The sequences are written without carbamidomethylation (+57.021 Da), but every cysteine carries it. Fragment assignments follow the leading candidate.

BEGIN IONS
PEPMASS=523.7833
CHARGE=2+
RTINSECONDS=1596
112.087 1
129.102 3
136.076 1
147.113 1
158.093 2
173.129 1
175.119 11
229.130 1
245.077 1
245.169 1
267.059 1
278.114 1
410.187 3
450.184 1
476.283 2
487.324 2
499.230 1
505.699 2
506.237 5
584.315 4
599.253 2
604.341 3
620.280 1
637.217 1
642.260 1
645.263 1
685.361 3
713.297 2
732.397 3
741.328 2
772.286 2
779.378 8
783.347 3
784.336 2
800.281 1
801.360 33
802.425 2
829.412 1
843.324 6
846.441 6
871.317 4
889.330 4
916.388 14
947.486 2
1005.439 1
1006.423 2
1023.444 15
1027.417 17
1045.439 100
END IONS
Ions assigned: [(175.12, "y1"), (476.28, "y4"), (604.34, "y5"), (732.40, "y6"), (846.44, "y7"), (947.49, "y8"), (158.09, "y1-NH3"), (829.41, "y7-NH3"), (173.13, "a2"), (112.09, "Imm-R-NH3")]
Suggested sequence: VTNQQTLSR - 0.90
Molecular formula: C42H75N15O16
Calculated mass: 1045.5516 Da
Precursor error: +0.4 ppm
Precursor neutral mass: 1045.552 Da
Order not shown by the fragments: T6-S8

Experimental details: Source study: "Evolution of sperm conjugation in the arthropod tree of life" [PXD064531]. The sample: organism: Cuerna striata; material: spermatostyles (pooled from several males); extract: SDS-PAGE gel slice, in-gel tryptic digest; fraction: gel slice 2. The protein sample was treated with trypsin for digestion. Mass spectrometer: Orbitrap Fusion Lumos.